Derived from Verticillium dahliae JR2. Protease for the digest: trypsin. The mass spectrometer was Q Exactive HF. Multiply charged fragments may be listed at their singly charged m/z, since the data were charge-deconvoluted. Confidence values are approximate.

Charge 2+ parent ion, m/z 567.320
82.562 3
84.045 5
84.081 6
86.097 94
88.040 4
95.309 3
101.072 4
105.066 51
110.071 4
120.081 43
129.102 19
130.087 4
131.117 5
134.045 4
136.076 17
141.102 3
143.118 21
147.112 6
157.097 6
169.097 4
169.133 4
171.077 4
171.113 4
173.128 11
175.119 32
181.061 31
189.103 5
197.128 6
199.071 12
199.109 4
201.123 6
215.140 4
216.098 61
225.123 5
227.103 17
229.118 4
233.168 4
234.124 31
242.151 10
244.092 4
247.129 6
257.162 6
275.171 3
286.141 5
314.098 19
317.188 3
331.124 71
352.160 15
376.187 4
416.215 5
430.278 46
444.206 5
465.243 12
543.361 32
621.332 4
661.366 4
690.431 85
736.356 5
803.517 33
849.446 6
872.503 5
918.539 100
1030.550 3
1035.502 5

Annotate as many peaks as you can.
84.045 → imm(Q-NH3)
86.097 → imm(L/I)
88.040 → imm(D)
101.072 → imm(Q)
120.081 → imm(F)
129.102 → int. GV-CO
143.118 → int. LG-CO
157.097 → int. GV
171.113 → int. LG
175.119 → y1
199.071 → b2-NH3
201.123 → int. DI-CO
216.098 → b2
229.118 → int. DI
244.092 → int. QD
257.162 → y2-NH3
314.098 → b3-NH3
331.124 → b3
376.187 → int. DIF
416.215 → a4
430.278 → y4
444.206 → b4
543.361 → y5
690.431 → y6
803.517 → y7
918.539 → y8

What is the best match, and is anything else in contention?
SQDIFLGVVR
Conf.: 99%
Other contenders: nothing close

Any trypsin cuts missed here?
The peptide contains none.

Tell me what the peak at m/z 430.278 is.
The annotation at m/z 430.278 is y4, which stands for the last 4 residues (GVVR), charge 1+.

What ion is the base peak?
It is y8 at m/z 918.539: the last 8 residues (DIFLGVVR), charge 1+.

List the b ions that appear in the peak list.
b2, b3 and b4.